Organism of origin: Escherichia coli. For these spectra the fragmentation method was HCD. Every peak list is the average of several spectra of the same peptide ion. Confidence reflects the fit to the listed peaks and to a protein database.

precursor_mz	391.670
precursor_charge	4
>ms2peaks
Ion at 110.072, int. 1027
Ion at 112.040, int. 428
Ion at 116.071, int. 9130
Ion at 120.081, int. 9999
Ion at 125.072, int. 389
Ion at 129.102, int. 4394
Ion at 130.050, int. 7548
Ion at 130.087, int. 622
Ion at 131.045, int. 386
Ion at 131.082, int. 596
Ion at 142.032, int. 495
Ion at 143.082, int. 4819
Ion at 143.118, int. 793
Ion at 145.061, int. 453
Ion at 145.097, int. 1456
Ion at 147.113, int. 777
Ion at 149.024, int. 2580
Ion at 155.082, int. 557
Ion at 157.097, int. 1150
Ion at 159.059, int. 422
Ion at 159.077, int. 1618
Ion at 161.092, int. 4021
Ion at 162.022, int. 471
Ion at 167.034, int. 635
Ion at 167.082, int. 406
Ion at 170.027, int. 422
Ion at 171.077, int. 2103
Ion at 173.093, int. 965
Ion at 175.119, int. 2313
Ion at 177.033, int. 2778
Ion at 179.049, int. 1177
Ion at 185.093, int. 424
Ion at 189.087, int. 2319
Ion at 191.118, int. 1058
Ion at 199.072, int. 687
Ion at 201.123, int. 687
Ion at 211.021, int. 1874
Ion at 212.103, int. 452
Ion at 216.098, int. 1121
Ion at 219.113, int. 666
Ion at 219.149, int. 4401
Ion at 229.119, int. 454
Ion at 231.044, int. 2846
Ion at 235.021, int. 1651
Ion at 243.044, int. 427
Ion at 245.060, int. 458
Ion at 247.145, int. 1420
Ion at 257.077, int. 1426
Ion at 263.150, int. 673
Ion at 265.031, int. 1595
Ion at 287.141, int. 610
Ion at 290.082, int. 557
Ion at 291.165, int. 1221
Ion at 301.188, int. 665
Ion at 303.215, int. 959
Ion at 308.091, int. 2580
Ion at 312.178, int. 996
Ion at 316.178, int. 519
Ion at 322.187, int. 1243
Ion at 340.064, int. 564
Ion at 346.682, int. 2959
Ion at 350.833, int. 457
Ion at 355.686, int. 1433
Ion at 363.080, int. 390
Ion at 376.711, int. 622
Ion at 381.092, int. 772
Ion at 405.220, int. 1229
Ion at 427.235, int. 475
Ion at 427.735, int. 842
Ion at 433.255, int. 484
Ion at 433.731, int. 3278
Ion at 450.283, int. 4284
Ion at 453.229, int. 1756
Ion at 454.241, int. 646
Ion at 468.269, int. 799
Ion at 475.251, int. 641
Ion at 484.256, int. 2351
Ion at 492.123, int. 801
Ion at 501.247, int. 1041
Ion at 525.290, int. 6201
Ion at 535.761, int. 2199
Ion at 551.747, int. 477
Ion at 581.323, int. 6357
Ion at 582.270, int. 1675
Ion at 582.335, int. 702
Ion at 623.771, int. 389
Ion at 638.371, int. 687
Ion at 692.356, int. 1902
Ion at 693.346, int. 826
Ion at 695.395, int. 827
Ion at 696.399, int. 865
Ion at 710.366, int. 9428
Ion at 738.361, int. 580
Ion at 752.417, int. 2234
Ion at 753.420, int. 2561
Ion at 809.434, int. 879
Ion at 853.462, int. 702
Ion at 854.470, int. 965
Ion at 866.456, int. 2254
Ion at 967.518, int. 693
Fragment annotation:
120.081: F immonium
129.102: y1-H2O+
130.087: y1-NH3+
147.113: y1+
161.092: a2+
171.077: b2-H2O+
189.087: b2+
291.165: y4++
303.215: y2+
346.682: y5-H2O++
355.686: y5++
405.220: y6++
433.255: y3-NH3+
433.731: y7++
450.283: y3+
475.251: y8-H2O++
484.256: y8++
581.323: y4+
582.335: y4+ iso1
692.356: y5-H2O+
693.346: y5-NH3+
710.366: y5+
809.434: y6+
866.456: y7+
Interpretation: STC(gsh)TGVEMFRK [99%]
Mods: glutathionylation on C3
Order taken from the database: S1-T2